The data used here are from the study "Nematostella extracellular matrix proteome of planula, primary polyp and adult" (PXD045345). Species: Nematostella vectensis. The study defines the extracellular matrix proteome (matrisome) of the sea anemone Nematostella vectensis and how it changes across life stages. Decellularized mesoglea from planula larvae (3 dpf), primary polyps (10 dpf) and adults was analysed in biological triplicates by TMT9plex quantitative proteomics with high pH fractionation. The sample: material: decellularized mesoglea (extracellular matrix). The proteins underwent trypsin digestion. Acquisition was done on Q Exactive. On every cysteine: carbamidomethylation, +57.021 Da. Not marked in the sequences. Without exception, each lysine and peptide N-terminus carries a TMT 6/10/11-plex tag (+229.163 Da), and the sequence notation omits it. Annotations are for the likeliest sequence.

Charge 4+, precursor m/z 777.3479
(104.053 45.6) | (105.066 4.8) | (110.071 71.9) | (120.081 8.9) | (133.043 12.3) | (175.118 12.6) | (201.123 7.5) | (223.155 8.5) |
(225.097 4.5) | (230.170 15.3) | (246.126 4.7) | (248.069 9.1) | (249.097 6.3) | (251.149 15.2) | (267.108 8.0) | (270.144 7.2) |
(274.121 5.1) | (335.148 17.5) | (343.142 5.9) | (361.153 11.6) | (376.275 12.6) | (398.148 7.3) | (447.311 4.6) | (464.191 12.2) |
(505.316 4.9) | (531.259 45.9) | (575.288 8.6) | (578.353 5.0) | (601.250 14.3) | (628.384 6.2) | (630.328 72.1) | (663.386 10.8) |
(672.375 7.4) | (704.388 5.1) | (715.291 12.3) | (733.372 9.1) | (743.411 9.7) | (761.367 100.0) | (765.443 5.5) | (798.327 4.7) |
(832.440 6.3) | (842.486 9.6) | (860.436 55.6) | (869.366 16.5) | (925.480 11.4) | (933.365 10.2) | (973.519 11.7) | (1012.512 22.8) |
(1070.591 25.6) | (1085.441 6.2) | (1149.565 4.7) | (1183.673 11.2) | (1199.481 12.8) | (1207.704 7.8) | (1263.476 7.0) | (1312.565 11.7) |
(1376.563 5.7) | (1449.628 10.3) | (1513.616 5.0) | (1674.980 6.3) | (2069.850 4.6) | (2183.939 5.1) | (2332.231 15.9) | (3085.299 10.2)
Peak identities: 104.053 [immonium M]; 110.071 [immonium H]; 133.043 [immonium C(cam)]; 175.118 [y1]; 201.123 [int(LS)]; 223.155 [int(HL-CO)]; 230.170 [tag ion]; 246.126 [int(CL-CO)]; 248.069 [int(SC)]; 249.097 [int(EH-H2O)]; 251.149 [int(HL)]; 267.108 [int(EH)]; 274.121 [int(CL)]; 335.148 [y2]; 343.142 [int(LSC-H2O)]; 361.153 [int(LSC)]; 398.148 [int(MEH)]; 464.191 [y3]; 531.259 [b3]; 601.250 [y4]; 630.328 [b4]; 715.291 [y5]; 733.372 [a5]; 761.367 [b5]; 798.327 [y6-CH4SO]; 832.440 [a6]; 860.436 [b6]; 869.366 [y7-CH4SO]; 933.365 [y7]; 973.519 [b7]; 1085.441 [y9-CH4SO]; 1199.481 [y10-CH4SO]; 1263.476 [y10]; 1312.565 [y11-CH4SO]; 1376.563 [y11]; 1449.628 [y12-CH4SO]; 1513.616 [y12]; 2069.850 [y17-CH4SO]
Shortlist:
  EGDVMVLSCLMEHLNTDAM[Oxidation]NHECR 99%
Calculated monoisotopic mass: 3105.3649 Da
Intensity explained: 75%
Backbone bonds with an ion: 14 of 23
Protein: Golgi apparatus protein 1 (NEMVEDRAFT_v1g81294, A7RHA9)
Position in protein: 415-438
Species: Nematostella vectensis
Residues whose order the peaks leave open: E1-D3, S8-E12, N15-D17, A18-M19